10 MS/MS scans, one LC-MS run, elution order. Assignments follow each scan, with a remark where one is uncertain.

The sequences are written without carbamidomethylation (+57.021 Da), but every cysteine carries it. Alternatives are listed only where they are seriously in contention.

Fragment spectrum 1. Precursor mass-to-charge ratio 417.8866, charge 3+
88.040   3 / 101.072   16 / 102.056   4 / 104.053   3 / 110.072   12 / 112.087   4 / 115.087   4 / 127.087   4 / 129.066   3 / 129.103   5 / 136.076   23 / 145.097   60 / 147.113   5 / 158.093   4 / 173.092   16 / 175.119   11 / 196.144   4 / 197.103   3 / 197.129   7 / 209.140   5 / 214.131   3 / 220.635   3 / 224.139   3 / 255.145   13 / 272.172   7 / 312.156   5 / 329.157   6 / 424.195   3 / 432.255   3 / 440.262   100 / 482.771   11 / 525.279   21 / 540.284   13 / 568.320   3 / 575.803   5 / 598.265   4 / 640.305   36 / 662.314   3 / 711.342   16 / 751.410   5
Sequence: TADGRPVDPAPR (confident, 99%)
Modified residues: none; Backbone bonds with an ion: 7 of 11; Precursor neutral mass: 1250.638 Da
Fragment assignments:
88.04: imm. D
112.09: imm. R-NH3
145.10: a2
158.09: y1-NH3
173.09: b2
175.12: y1
197.13: internal PV
214.13: internal GR
220.64: y4++
255.15: y2-NH3
272.17: y2
312.16: internal PVD
329.16: internal DGR
440.26: y4
482.77: y9++
540.28: y10++
575.80: y11++
751.41: y7

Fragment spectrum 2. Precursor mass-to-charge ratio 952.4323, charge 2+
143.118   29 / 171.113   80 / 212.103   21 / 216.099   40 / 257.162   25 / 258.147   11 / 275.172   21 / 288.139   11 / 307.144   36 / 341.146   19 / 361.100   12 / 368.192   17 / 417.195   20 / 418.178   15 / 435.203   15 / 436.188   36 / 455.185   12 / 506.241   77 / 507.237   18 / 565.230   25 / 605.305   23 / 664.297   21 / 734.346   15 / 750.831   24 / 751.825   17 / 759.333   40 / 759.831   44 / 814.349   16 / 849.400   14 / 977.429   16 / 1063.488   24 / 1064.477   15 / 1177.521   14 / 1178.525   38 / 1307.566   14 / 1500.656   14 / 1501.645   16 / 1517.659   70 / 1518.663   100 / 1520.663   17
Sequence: VASQPNENSQN(deam)EVAQCK (leaning, 65%) / VASQPNEN(deam)SQNEVAQCK (doubtful, 15%) / VASQPNENSQ(deam)NEVAQCK (doubtful, 15%)
Precursor neutral mass: 1902.850 Da
Fragment assignments for the first candidate:
143.12: a2
171.11: b2
212.10: internal PN
216.10: internal SQ
258.15: b3
307.14: y2
341.15: internal PNE
368.19: b4-H2O
417.20: y3-H2O
418.18: y3-NH3
435.20: y3
506.24: y4
605.31: y5
734.35: y6
750.83: y13-H2O++
759.83: y13++
977.43: y8
1064.48: y9
1178.53: y10
1307.57: y11
1500.66: y13-H2O
1501.65: y13-NH3
1518.66: y13

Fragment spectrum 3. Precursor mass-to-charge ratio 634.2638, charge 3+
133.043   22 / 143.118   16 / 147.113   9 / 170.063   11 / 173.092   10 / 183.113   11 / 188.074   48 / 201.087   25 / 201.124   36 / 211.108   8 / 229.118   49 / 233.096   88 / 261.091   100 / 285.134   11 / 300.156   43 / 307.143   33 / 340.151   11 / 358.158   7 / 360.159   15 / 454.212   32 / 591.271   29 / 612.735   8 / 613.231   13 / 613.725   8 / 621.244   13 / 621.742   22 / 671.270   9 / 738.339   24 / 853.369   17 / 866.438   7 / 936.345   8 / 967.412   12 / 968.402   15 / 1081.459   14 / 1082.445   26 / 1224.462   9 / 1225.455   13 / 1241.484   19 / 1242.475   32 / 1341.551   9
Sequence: MEVEAVCNN(deam)DFHFCK (tentative, 45%) / MEVEAVCN(deam)NDFHFCK (tentative, 45%)
Precursor neutral mass: 1899.770 Da
Fragment assignments for the first candidate:
133.04: imm. C(cam)
147.11: y1
173.09: internal EA-CO
201.09: internal EA
201.12: internal EV-CO
211.11: internal EV-H2O
229.12: internal EV
233.10: a2
261.09: b2
285.13: internal FH
300.16: internal VEA
307.14: y2
360.16: b3
454.21: y3
591.27: y4
612.74: y9-H2O++
613.23: y9-NH3++
621.74: y9++
671.27: y10++
738.34: y5
853.37: y6
968.40: y7
1082.45: y8
1224.46: y9-H2O
1225.46: y9-NH3
1242.48: y9
1341.55: y10

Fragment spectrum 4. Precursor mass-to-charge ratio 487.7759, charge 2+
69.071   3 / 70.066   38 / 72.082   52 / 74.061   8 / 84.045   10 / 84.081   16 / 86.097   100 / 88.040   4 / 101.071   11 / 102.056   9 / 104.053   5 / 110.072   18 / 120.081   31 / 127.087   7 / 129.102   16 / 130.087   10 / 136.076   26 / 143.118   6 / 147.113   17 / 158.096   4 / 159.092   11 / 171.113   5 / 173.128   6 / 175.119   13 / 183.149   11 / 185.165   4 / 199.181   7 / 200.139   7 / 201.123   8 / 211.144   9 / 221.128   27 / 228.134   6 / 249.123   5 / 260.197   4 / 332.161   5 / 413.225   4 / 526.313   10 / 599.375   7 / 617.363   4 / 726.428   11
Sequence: TFTVLTHR (tentative, 45%)
Precursor neutral mass: 973.537 Da
Fragment assignments:
72.08: imm. V
74.06: a1
86.10: imm. L/I
110.07: imm. H
120.08: imm. F
173.13: internal TV-CO
175.12: y1
201.12: internal TV
221.13: a2
249.12: b2
332.16: b3-H2O
413.23: y3
526.31: y4
726.43: y6

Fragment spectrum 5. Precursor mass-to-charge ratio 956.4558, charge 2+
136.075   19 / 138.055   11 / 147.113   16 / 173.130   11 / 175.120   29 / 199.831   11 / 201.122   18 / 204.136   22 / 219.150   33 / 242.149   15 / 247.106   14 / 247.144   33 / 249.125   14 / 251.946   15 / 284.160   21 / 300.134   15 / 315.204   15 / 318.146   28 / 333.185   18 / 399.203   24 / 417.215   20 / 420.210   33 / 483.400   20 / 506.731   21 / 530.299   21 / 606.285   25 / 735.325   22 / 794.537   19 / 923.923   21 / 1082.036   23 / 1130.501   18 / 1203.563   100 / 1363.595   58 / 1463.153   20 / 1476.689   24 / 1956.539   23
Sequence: VFTSICPGNSLEWSEGK as its M+1 isotope (confident, 99%)
Modified residues: only the fixed ones; Backbone bonds with an ion: 9 of 16; Precursor neutral mass: 1910.897 Da (M+1 peak)
Fragment assignments:
147.11: y1
173.13: internal SI-CO
201.12: internal SI
204.14: y2
219.15: a2
247.14: b2
249.13: internal FT
417.22: b4-H2O
420.21: y4
530.30: b5-H2O
606.29: y5
735.33: y6
1203.56: y11
1363.60: y12
1476.69: y13

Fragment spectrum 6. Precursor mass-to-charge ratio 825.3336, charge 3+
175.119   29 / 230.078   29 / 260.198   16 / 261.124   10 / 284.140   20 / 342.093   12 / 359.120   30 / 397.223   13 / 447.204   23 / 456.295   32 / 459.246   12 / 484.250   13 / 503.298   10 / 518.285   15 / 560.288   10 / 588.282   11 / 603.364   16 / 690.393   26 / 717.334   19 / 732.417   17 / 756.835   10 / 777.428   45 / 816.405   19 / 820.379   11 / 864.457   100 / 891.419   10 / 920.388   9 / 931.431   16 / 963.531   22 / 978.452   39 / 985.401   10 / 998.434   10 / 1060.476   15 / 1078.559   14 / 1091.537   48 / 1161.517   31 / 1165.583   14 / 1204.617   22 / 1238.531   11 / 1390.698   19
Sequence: DNEFMTADN(-nh3)YETEDVEEFHR (leaning, 65%)
Precursor neutral mass: 2472.979 Da
Fragment assignments:
175.12: y1
230.08: b2
342.09: b3-NH3
359.12: b3
459.25: y3
588.28: y4
717.33: y5
816.41: y6
931.43: y7
1060.48: y8
1161.52: y9

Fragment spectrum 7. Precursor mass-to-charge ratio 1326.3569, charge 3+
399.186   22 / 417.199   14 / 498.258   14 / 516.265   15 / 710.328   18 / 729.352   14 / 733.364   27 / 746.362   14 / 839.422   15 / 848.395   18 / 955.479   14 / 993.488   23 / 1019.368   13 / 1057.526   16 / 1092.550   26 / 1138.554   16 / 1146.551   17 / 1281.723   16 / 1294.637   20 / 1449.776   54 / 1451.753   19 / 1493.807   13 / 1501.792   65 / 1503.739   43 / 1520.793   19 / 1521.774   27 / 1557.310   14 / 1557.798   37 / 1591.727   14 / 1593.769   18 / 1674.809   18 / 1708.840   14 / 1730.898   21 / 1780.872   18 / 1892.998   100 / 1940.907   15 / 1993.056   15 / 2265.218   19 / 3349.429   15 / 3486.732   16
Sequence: VDTTVTEVQPPVEESVTATVPTSSAPAPISFAAVAAAAHR as its M+2 isotope (tentative, 60%)
Precursor neutral mass: 3976.049 Da (M+2 peak)
Fragment assignments:
399.19: b4-H2O
417.20: b4
498.26: b5-H2O
516.27: b5
746.36: b7
955.48: b9-H2O
1281.72: y13
1449.78: y15
1501.79: y31++
1557.31: y32-NH3++
1593.77: b15-H2O
1893.00: y20
2265.22: y24

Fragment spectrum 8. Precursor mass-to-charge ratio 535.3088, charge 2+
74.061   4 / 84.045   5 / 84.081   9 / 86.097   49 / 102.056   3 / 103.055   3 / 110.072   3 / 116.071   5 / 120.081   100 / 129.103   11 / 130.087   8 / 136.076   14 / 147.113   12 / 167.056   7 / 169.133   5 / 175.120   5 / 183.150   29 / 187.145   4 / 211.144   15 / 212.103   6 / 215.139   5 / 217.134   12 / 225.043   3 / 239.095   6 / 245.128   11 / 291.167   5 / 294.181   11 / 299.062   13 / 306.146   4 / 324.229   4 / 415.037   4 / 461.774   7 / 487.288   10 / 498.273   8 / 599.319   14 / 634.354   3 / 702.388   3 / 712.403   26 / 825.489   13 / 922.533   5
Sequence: FPILTGFFK (confident, 99%)
Modified residues: none; Backbone bonds with an ion: 7 of 8; Precursor neutral mass: 1068.603 Da; Peptide ends: one end was not made by the enzyme
Fragment assignments:
74.06: imm. T
84.08: imm. K-NH3
86.10: imm. L/I
120.08: imm. F
129.10: y1-H2O
130.09: y1-NH3
147.11: y1
183.15: internal PI-CO
187.15: internal LT-CO
211.14: internal PI
215.14: internal LT
217.13: a2
245.13: b2
294.18: y2
306.15: internal TGF
324.23: internal PIL
461.77: y8++
498.27: y4
599.32: y5
712.40: y6
825.49: y7
922.53: y8

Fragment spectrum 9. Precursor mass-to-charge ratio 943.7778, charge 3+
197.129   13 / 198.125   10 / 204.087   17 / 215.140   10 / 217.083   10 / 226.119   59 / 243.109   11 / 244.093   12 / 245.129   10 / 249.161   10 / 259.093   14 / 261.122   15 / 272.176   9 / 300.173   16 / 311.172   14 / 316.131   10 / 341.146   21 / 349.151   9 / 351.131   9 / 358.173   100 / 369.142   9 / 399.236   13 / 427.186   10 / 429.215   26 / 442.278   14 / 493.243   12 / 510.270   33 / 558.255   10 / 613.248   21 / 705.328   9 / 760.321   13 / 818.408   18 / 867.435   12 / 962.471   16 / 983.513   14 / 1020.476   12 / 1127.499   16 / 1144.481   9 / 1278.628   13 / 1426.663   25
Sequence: IWELEFPEEAADFQQQPVNAQPQN as its M+1 isotope (leaning, 75%) / IWELEFPEEAADFQQQ(deam)PVNAQPQN (doubtful, 5%) / IWELEFPEEAADFQQ(deam)QPVNAQPQN (doubtful, 5%)
Precursor neutral mass: 2828.312 Da (M+1 peak)
Fragment assignments for the first candidate:
243.11: y2-H2O
244.09: y2-NH3
261.12: y2
272.18: a2
300.17: b2
311.17: internal PVN
341.15: y3-NH3
358.17: y3
427.19: internal PEEA
429.22: b3
510.27: internal PVNAQ
558.26: internal WELE
613.25: internal PEEAAD
818.41: b6
867.44: y8

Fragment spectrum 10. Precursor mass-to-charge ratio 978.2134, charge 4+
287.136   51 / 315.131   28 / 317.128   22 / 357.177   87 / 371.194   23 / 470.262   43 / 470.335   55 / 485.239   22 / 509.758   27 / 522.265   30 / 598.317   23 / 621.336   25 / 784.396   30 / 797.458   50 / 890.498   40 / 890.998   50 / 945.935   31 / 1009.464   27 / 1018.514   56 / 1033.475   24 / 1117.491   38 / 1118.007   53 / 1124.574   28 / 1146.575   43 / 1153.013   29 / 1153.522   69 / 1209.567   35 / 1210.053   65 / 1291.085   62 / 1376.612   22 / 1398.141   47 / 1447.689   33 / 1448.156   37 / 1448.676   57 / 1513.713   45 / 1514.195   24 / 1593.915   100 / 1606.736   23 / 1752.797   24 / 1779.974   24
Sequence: GLADQLTNAMVDVYLASQEHFTQDDQPHYVYSPR as its M+1 isotope (fairly confident, 85%)
Modified residues: none; Backbone bonds with an ion: 16 of 33; Precursor neutral mass: 3908.824 Da (M+1 peak)
Fragment assignments:
287.14: internal TNA
315.13: internal ADQ
317.13: internal NAM
357.18: b4
485.24: b5
509.76: y8++
522.27: y4
598.32: b6
621.34: y5
784.40: y6
1018.51: y8
1117.49: y18++
1146.58: y9
1153.01: y19++
1153.52: y19++ isotope
1209.57: y20++
1291.09: y21++
1376.61: y11
1398.14: y23++
1447.69: y24++
1752.80: y14

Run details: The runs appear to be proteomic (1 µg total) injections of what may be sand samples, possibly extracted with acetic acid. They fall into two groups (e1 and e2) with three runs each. The protein sample was treated with trypsin for digestion. Note that fragmentation was by HCD.